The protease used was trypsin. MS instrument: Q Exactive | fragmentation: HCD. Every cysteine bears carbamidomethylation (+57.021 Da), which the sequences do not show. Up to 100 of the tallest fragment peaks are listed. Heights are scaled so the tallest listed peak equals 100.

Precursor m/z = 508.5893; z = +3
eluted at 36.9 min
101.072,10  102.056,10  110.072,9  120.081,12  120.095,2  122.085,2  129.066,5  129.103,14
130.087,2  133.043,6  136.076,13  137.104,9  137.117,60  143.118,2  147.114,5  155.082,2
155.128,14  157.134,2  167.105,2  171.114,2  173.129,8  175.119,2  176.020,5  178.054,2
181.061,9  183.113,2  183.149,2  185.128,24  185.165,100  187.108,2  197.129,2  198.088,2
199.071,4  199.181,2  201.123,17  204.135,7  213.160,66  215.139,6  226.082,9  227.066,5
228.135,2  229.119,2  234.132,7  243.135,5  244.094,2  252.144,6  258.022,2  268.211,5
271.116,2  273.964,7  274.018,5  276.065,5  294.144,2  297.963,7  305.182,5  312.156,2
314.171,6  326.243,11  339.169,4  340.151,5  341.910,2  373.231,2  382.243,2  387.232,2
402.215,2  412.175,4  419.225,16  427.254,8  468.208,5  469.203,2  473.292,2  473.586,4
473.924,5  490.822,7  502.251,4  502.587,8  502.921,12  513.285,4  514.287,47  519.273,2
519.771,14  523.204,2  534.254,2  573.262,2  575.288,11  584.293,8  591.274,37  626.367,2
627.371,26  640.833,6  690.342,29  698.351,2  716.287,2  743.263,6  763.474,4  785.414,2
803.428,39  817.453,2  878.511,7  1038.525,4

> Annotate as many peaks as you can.
185.13 (y(1)+ +R(+10)), 314.17 (y(2)+ +E), 427.25 (y(3)+ +L), 514.29 (y(4)+ +S), 627.37 (y(5)+ +I), 763.47 (y(6)+ +K(+8)), 382.24 (y(6)++), 878.51 (y(7)+ +D), 1038.53 (y(8)+ +C), 519.77 (y(8)++), 584.29 (y(9)++ +E), 640.83 (y(10)++ +L), 698.35 (y(11)++ +D), 244.09 (b(2)+ +QD), 305.18 (y(5)-H2O++), 575.29 (y(9)-H2O++), 226.08 (b(2)-H2O+), 227.07 (b(2)-NH3+), 339.17 (b(3)-H2O+), 340.15 (b(3)-NH3+), 468.21 (b(4)-H2O+), 743.26 (b(6)-H2O+), 101.07 (a(1)+), 502.59 (parent-H2O+++), 412.18 (int CDK(+8)), 102.06 (E immonium), 133.04 (C(cam) immonium), 502.92 (parent-H2O+++ iso1)

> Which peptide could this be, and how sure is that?
QDLECDK(+8)ISLER(+10), 99%

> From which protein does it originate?
Cingulin-like protein 1 (CGNL1, Q0VF96, Homo sapiens), residues 1113 to 1124 (other genes whose proteins hold it: 1).

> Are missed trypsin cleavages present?
No missed cleavages.

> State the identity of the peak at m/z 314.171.
The signal at m/z 314.171 is annotated y(2)+: the last 2 residues (ER), charge 1+.

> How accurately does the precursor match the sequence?
The m/z should be 508.5878 in theory, so the error is +2.9 ppm.